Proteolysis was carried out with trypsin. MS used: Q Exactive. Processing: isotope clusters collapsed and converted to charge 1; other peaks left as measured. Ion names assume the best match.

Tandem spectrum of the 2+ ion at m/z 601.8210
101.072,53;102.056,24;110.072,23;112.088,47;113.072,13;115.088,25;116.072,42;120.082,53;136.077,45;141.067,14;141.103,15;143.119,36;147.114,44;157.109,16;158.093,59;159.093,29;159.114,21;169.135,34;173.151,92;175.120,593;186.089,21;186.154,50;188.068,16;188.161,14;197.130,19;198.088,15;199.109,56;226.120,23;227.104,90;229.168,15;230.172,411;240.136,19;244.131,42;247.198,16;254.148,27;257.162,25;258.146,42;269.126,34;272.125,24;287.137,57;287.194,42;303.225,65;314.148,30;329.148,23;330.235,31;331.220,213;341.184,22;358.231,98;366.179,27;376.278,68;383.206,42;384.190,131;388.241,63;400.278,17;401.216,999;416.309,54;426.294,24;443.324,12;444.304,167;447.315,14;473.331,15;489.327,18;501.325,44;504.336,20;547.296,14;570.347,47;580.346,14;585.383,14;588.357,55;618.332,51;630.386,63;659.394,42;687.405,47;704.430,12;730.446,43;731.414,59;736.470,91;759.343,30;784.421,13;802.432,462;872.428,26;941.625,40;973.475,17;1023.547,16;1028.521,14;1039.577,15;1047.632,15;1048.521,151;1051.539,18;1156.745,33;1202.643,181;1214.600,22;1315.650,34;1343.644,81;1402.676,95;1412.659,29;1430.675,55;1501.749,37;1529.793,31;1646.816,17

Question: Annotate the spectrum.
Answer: 175.120 is y(1), 401.216 is y(3), 287.137 is y(5)^2, 759.343 is y(6), 872.428 is y(7), 331.220 is b(1), 444.304 is b(2), 630.386 is b(3), 687.405 is b(4), 802.432 is b(5), 1028.521 is b(7), 157.109 is y(1)-H2O, 158.093 is y(1)-NH3, 383.206 is y(3)-H2O, 384.190 is y(3)-NH3, 426.294 is b(2)-H2O, 784.421 is b(5)-H2O, 303.225 is a(1), 416.309 is a(2), 1202.643 is prec, 199.109 is PE-CO internal, 227.104 is PE internal, 102.056 is imm E, 112.088 is imm R-NH3, 159.093 is imm W, 230.172 is tag ion

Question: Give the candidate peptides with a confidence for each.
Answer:
  (+229.16)-TIWGDPER	very strong